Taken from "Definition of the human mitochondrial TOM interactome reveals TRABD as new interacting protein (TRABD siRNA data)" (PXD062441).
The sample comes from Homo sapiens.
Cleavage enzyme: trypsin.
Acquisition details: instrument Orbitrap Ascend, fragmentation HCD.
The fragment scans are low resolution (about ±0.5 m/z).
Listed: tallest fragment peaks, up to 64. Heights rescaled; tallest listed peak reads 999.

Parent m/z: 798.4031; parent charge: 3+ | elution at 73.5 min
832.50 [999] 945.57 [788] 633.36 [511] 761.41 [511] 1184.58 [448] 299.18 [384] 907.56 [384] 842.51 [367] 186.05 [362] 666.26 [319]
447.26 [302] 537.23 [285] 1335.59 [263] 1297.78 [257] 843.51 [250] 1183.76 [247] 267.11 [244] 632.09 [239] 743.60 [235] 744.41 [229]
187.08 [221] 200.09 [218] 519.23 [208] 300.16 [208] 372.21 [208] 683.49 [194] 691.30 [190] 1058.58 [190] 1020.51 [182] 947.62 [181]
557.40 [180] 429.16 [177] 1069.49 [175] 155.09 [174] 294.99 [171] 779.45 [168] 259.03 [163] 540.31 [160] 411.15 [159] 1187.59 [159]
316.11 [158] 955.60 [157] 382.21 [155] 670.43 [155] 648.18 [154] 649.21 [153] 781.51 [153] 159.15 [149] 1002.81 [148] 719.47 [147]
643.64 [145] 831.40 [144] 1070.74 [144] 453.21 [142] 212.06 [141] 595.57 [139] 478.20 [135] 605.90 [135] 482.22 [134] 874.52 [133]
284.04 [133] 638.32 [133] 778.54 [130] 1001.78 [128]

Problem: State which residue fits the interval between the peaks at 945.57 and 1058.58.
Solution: Observed 113.01, residue mass 113.08, matched to leucine or isoleucine (L/I).

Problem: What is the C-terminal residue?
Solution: Lysine, i.e. K.

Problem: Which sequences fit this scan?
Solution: FFLEEIQLGEELLAQGEYEK[Label:13C(6)15N(2)] [confident]

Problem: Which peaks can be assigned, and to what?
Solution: {"y1 +K[Label:13C(6)15N(2)]": 155.09, "y2 +E": 284.04, "y3 +Y": 447.26, "y5 +GE": 633.36, "y6 +Q": 761.41, "y7 +A": 832.50, "y8 +L": 945.57, "y9 +L": 1058.58, "y10 +E": 1187.59, "b4": 537.23, "b5 +E": 666.26, "b6 +I": 779.45, "b7 +Q": 907.56, "b8 +L": 1020.51, "b11 +GEE": 1335.59, "b13++ +LL": 781.51, "b4-H2O": 519.23, "a2 or y2-NH3": 267.11}

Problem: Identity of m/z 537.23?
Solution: The peak at m/z 537.23 comes from b4, that is, the first 4 residues (FFLE), charge 1+.

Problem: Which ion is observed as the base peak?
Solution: The peak at m/z 832.50 is assigned to y7, which represents the last 7 residues (AQGEYEK), charge 1+.

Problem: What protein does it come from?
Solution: Mitochondrial import receptor subunit TOM20 homolog (TOMM20, Q15388), residues 69 to 88.

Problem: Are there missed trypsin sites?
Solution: Zero.